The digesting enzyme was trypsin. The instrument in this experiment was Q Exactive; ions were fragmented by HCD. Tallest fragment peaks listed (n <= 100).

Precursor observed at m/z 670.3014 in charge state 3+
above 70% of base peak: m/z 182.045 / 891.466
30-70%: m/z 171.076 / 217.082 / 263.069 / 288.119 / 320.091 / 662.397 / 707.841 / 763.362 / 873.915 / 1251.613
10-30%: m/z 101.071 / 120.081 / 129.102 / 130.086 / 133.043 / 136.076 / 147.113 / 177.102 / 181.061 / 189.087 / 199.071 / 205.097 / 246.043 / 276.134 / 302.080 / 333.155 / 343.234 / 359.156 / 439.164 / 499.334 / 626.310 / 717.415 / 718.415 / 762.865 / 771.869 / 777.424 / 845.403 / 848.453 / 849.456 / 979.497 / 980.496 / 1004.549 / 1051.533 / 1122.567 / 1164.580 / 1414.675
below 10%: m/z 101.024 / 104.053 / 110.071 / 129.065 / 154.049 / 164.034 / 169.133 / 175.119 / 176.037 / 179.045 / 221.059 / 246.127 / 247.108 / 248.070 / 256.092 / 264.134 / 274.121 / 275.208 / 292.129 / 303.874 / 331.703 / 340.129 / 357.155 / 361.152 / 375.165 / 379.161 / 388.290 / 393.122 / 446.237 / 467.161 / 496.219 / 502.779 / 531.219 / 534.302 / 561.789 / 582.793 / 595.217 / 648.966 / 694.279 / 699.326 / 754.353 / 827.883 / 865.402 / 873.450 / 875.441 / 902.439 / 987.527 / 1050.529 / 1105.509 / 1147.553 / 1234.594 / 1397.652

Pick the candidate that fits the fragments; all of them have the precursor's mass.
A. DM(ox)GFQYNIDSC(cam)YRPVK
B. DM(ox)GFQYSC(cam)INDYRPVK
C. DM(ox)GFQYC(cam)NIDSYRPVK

B
Compare the matched b and y ions: 16 for A, 23 for B and 16 for C.

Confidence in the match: very strong, 99%
Identified fragments:
m/z 147.113: y1 +K
m/z 343.234: y3 +PV
m/z 499.334: y4 +R
m/z 662.397: y5 +Y
m/z 331.703: y5 2+
m/z 777.424: y6 +D
m/z 891.466: y7 +N
m/z 446.237: y7 2+
m/z 1004.549: y8 +I
m/z 502.779: y8 2+
m/z 1164.580: y9 +C(cam)
m/z 582.793: y9 2+
m/z 1251.613: y10 +S
m/z 626.310: y10 2+
m/z 1414.675: y11 +Y
m/z 707.841: y11 2+
m/z 771.869: y12 2+ +Q
m/z 845.403: y13 2+ +F
m/z 873.915: y14 2+ +G
m/z 263.069: b2 +DM(ox)
m/z 320.091: b3 +G
m/z 467.161: b4 +F
m/z 595.217: b5 +Q
m/z 129.102: y1-H2O
m/z 130.086: y1-NH3
m/z 873.450: y7-H2O
m/z 987.527: y8-NH3
m/z 1147.553: y9-NH3
m/z 1234.594: y10-NH3
m/z 1397.652: y11-NH3
m/z 699.326: y11-NH3 2+
m/z 762.865: y12-H2O 2+
m/z 763.362: y12-NH3 2+
m/z 865.402: y14-NH3 2+
m/z 199.071: b2-CH4SO
m/z 256.092: b3-CH4SO
m/z 302.080: b3-H2O
m/z 531.219: b5-CH4SO
m/z 694.279: b6-CH4SO
m/z 439.164: a4
m/z 648.966: prec-CH4SO 3+
m/z 177.102: int GF-CO
m/z 205.097: int GF
m/z 246.127: int C(cam)I-CO
m/z 248.070: int SC(cam)
m/z 264.134: int QY-CO
m/z 274.121: int C(cam)I
m/z 276.134: int FQ
m/z 292.129: int QY
m/z 333.155: int GFQ
m/z 361.152: int SC(cam)I
m/z 379.161: int QYS
m/z 496.219: int GFQY
m/z 101.071: Q immonium
m/z 104.053: M immonium
m/z 120.081: F immonium
m/z 133.043: C(cam) immonium
m/z 136.076: Y immonium